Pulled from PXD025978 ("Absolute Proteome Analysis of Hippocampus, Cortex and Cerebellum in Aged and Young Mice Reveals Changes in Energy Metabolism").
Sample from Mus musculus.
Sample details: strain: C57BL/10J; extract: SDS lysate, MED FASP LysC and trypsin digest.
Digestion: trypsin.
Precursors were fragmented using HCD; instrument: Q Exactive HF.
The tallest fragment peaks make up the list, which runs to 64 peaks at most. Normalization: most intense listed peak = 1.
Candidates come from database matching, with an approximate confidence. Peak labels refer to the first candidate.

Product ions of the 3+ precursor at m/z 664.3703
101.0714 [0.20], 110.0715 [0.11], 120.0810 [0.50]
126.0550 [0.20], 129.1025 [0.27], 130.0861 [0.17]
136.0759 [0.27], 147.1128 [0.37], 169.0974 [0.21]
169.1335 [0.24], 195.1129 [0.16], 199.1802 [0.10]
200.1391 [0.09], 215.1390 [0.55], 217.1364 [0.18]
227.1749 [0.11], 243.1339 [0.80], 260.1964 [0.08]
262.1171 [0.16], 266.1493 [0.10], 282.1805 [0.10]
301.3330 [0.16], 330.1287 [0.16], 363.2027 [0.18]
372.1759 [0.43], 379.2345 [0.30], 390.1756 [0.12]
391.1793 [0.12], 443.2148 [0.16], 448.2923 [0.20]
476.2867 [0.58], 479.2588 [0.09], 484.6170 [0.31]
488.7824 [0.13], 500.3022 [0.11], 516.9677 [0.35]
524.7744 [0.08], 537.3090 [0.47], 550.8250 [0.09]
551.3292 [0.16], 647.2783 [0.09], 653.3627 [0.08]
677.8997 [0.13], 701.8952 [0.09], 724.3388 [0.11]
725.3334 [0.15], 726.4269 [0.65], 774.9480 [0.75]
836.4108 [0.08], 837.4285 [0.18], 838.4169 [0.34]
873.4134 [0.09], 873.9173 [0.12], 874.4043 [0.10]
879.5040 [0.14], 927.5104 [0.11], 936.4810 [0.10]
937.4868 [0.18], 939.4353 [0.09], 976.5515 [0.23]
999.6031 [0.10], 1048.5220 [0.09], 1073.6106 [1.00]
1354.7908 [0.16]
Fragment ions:
m/z 147.1128: y1+
m/z 879.5040: y8+
m/z 976.5515: y9+
m/z 488.7824: y9++
m/z 1073.6106: y10+
m/z 537.3090: y10++
m/z 1354.7908: y13+
m/z 677.8997: y13++
m/z 726.4269: y14++
m/z 774.9480: y15++
m/z 243.1339: b2+
m/z 372.1759: b3+
m/z 443.2148: b4+
m/z 129.1025: y1-H2O+
m/z 130.0861: y1-NH3+
m/z 215.1390: a2+
m/z 169.0974: AP internal
m/z 195.1129: PP internal
m/z 266.1493: APP internal
m/z 282.1805: PAL internal
m/z 330.1287: EEA internal
m/z 363.2027: APPP internal
m/z 379.2345: PPAL internal
m/z 476.2867: PPPAL internal
Possible peptides: {"LEEAPPPALPPPPRPVADK": "very strong"}
PTMs: none | Chemical formula: C92H147N23O26 | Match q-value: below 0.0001 | From protein: Muscarinic acetylcholine receptor M4 (Chrm4, P32211) | Protein positions: 271-289 | Species: Mus musculus | Measured neutral mass: 1990.089 Da